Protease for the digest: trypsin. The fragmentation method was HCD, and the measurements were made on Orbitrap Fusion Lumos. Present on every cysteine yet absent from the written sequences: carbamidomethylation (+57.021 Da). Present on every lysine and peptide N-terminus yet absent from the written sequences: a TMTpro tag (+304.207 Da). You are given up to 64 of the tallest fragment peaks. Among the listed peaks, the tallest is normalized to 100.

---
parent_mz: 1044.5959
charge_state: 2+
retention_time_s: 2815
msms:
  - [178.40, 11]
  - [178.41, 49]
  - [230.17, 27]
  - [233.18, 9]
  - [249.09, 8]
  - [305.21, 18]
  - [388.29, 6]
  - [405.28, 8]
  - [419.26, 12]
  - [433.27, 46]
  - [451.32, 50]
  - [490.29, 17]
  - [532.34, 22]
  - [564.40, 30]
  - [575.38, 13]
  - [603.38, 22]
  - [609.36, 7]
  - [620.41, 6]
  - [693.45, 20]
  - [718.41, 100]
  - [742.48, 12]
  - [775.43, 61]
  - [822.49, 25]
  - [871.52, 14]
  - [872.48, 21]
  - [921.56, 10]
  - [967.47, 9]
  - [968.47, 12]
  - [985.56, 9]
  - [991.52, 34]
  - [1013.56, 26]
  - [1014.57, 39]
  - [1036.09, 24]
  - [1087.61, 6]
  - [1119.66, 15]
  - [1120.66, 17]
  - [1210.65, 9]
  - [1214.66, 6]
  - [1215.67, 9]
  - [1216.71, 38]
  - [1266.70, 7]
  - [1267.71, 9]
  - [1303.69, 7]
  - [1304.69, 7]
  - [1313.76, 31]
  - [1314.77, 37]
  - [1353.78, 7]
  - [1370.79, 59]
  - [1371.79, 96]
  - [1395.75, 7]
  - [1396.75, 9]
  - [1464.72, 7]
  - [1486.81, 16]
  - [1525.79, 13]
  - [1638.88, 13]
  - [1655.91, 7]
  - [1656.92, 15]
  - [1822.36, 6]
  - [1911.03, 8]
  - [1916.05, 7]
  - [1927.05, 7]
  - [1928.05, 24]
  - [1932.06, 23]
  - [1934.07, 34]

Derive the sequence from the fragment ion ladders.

Precursor record: m/z 1044.5959 | charge 2+ | neutral mass 2087.177 Da.

y series, C-terminal end first, starting from the mass of water plus a proton (19.018):
y1 451.32: +432.30 = K(+304.21)
y2 564.40: +113.08 = L/I
y3 693.45: +129.05 = E
y4 822.49: +129.04 = E
y5 921.56: +99.07 = V
y7 1119.66: +198.10 = a gap, perhaps P + T
y8 1216.71: +97.05 = P
y9 1313.76: +97.05 = P
y10 1370.79: +57.03 = G
y(n) 1655.91: +285.12 = an open gap
Going from the last y ion to the whole peptide (MH+): 432.27 = Q with the terminal +304.21

b series (read from the N-terminus; start 1.007, a proton):
b1 433.27: +432.26 = Q with the terminal +304.21
b2 490.29: +57.02 = G
b3 603.38: +113.09 = L/I
b4 718.41: +115.03 = D
b5 775.43: +57.02 = G
b6 872.48: +97.05 = P
b(n) 1266.70: +394.22 = an open gap
b(n) 1395.75: +129.05 = E
Going from the last b ion to the whole peptide (MH+ minus water): 674.42 = an open gap

Together the steps give QGLDGPP{198.10}VEELK, with each open stretch written as its mass. Each L may be isoleucine.

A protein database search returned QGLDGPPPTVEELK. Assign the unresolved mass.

Gap 198.10 -> PT (198.100)
Its calculated mass is 2087.176 Da, and the precursor gives 2087.177.

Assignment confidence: very strong
Marked peaks:
cleaved tag 305.21
a1 405.28
b1 433.27
y1 451.32
b2 490.29
y2 564.40
a3 575.38
b3 603.38
y3 693.45
b4 718.41
b5 775.43
y4 822.49
b6 872.48
y5 921.56
y7 1119.66
y7 M+1 1120.66
y8 1216.71
b10 1266.70
b10 M+1 1267.71
y9 1313.76
y9 M+1 1314.77
y10 1370.79
y10 M+1 1371.79
b11 1395.75
b11 M+1 1396.75
y13 1655.91